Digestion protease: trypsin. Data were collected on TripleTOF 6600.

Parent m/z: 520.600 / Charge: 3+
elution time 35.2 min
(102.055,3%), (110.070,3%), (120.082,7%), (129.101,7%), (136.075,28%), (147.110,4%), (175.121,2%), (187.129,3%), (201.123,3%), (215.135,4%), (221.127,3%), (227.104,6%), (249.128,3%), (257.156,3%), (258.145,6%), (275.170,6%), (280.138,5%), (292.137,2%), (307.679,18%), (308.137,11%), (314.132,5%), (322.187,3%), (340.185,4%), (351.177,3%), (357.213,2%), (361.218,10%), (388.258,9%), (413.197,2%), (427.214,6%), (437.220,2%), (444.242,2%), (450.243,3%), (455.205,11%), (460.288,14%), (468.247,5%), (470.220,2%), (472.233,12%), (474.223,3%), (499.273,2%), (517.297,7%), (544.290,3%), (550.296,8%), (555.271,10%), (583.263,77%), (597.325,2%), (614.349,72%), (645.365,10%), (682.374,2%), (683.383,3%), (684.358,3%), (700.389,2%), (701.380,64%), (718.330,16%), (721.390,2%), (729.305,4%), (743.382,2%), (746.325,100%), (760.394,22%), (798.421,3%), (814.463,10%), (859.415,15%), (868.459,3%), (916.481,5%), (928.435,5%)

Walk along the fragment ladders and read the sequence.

The precursor is at m/z 520.600, its charge is 3+, and its neutral mass is 1558.778 Da.

The y series goes from the C-terminus, and its starting value is water plus a proton (19.018):
y1 147.110: +128.092 = K
y2 275.170: +128.060 = Q
y3 388.258: +113.088 = L/I
y4 517.297: +129.039 = E
y5 614.349: +97.052 = P
y6 701.380: +87.031 = S
y7 814.463: +113.083 = L/I
Remainder from the last y ion to MH+: 745.32 = an unresolved gap

Starting from a proton (1.007), the b series reads from the N-terminus:
b? 308.137: +307.130 = an unresolved gap
b? 455.205: +147.068 = F
b? 583.263: +128.058 = Q
b? 746.325: +163.062 = Y
b? 859.415: +113.090 = L/I

Together the steps give [gap 307.130]FQYLSPELQK, with each open stretch written as its mass. Read L as L or I.

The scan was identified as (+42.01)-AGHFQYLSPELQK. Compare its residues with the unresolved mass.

307.130: (+42.01)-AGH, 307.128 by calculation
Calculated mass 1558.778 Da; observed 1558.778 Da.

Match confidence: near certain, 99%
Assigned peaks: imm. E 102.055, imm. H 110.070, imm. F 120.082, y1-H2O 129.101, imm. Y 136.075, y1 147.110, LS internal 201.123, PE internal 227.104, y2-NH3 258.145, y2 275.170, a3 280.138, b5^2 292.137, y5^2 307.679, b3 308.137, SPE internal 314.132, PEL internal 340.185, y3 388.258, b4 455.205, PELQ internal 468.247, y4 517.297, y9-H2O^2 544.290, a5 555.271, b5 583.263, y5-NH3 597.325, y5 614.349, y6-H2O 683.383, y6-NH3 684.358, y6 701.380, a6 718.330, b6-NH3 729.305, b6 746.325, y7 814.463, b7 859.415, b8-H2O 928.435